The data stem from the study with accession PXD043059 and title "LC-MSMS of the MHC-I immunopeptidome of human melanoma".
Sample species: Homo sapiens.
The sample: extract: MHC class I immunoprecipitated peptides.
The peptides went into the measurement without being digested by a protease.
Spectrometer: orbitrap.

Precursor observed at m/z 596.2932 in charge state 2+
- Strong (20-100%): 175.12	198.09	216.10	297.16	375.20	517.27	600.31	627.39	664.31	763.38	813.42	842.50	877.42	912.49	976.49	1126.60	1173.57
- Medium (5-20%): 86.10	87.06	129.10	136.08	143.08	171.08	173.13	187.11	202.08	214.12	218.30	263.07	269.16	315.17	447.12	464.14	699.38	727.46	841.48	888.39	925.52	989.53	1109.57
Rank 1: NTVNVM[+15.9949]PSASR
Chance of being right: 0.99
Modifications: oxidation on M6
Calculated mass: 1190.5714 Da
Mass error: +0.4 ppm
Protein: Cullin-9 (CUL9, Q8IWT3)
Organism: Homo sapiens
Measured neutral mass: 1190.572 Da
Order not shown by the fragments: N1-T2, P7-S10
Peak labels:
517.27,y5
877.42,y8
813.42,y8-CH4SO
216.10,b2
664.31,y6
175.12,y1
912.49,y9-CH4SO
763.38,y7
976.49,y9
600.31,y6-CH4SO
297.16,b3-H2O
198.09,b2-H2O
699.38,y7-CH4SO
315.17,b3
214.12,int VN
87.06,a1